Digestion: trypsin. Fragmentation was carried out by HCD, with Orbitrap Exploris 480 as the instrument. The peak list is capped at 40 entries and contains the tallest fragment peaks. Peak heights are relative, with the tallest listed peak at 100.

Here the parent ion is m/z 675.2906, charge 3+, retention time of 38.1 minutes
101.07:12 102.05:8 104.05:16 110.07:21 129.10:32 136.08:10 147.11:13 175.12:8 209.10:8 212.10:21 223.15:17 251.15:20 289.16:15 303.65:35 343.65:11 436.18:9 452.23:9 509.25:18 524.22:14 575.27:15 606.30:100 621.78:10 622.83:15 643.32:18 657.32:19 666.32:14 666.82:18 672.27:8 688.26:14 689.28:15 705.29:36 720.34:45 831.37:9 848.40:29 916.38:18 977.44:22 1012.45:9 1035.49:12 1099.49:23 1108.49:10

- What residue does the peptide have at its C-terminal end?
  Arginine [R].

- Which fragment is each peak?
    175.12 y1+ +R
  289.16 y3+ +GG
  452.23 y4+ +Y
  509.25 y5+ +G
  606.30 y6+ +P
  303.65 y6++
  720.34 y7+ +N
  848.40 y8+ +Q
  977.44 y9+ +E
  1108.49 y10+ +M
  705.29 b6+
  916.38 b8+ +PN
  524.22 b9++ +M
  831.37 y8-NH3+
  688.26 b6-NH3+
  212.10 internal NP
  101.07 immonium Q
  102.05 immonium E
  104.05 immonium M
  136.08 immonium Y

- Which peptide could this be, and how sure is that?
  KEM[Oxidation]DANPNMEQNPGYGGR, 0.99

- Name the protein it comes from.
  RagB/SusD family nutrient uptake outer membrane protein (DWX27_19525, A0AAQ0RR61, Bacteroides intestinalis), residues 466 to 483; number of other genes with the same peptide: 2.

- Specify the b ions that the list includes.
  b6, b8 and b9.

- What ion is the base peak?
  Peak m/z 606.30 -> y6+: the last 6 residues (PGYGGR), charge 1+.

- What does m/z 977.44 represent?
  The ion at m/z 977.44 is y9+, corresponding to the last 9 residues (EQNPGYGGR), charge 1+.